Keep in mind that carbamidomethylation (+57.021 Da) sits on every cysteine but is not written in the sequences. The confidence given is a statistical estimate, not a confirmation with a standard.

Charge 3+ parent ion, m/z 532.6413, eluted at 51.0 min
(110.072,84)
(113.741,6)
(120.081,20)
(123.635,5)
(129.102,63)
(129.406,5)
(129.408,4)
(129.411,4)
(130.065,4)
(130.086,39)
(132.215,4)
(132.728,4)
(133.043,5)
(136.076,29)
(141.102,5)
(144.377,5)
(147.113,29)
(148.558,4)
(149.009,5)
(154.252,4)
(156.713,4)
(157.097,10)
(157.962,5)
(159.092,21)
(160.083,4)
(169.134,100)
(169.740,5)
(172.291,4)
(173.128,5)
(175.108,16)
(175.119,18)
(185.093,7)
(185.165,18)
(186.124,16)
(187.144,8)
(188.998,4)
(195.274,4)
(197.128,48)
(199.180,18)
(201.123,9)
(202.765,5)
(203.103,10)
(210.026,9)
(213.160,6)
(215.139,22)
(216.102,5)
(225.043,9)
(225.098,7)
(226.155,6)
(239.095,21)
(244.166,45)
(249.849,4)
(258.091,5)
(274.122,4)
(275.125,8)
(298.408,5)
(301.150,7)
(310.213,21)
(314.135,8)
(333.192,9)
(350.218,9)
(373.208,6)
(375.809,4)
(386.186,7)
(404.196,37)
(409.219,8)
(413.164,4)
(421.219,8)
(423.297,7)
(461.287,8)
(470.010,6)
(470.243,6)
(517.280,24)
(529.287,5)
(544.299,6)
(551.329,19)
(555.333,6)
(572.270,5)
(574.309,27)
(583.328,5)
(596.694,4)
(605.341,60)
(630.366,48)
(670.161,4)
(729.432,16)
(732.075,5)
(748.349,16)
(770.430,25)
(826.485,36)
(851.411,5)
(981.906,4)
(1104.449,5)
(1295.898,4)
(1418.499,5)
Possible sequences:
1. VLHHSPVPVIICPK	firm
PTMs: only the fixed ones
Mass error: +0.2 ppm
Matched intensity: 43%
Backbone bonds with an ion: 10 of 13
Fragment matches:
immonium H	110.07
y1-H2O	129.10
y1-NH3	130.09
immonium C(cam)	133.04
y1	147.11
a2	185.17
b2	213.16
y2-H2O	226.16
y2	244.17
int PVI	310.21
b3	350.22
y3-H2O	386.19
y3	404.20
int HSPV	421.22
int PVII	423.30
y4	517.28
b5	574.31
int PVIIC	583.33
y5	630.37
y6	729.43
b7	770.43
y7	826.49

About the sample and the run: Digestion: trypsin. Recorded on Q Exactive.